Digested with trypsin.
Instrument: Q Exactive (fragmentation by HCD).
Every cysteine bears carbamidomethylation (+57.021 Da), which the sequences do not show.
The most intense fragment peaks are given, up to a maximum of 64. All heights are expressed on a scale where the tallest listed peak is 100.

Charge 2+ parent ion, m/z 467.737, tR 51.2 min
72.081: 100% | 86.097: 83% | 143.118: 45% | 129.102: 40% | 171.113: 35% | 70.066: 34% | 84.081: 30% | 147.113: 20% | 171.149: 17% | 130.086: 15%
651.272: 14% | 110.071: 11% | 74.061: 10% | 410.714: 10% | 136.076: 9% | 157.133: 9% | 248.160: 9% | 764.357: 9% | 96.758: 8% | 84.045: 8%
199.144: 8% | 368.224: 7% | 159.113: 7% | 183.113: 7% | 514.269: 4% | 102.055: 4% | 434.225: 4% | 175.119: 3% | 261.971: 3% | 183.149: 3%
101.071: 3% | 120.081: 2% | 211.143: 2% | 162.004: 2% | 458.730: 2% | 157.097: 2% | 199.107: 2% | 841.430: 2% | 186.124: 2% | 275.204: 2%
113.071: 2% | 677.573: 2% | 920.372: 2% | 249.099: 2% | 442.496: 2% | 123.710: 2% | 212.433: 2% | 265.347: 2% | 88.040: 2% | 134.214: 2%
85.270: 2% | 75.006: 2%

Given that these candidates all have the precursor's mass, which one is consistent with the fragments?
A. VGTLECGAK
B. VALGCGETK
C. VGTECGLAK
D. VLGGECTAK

(B)
In terms of matched b and y ions, the counts are 2 for A, 6 for B, 2 for C and 1 for D.

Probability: 99%
Peak labels:
mz,ion
72.081,imm. V
86.097,imm. L/I
143.118,a(2)
129.102,y(1)-18
171.113,b(2)
84.081,imm. K-17
147.113,y(1)
130.086,y(1)-17
651.272,y(6)
74.061,imm. T
248.160,y(2)
764.357,y(7)
84.045,imm. E-18
102.055,imm. E
434.225,y(4)
458.730,precursor-18^2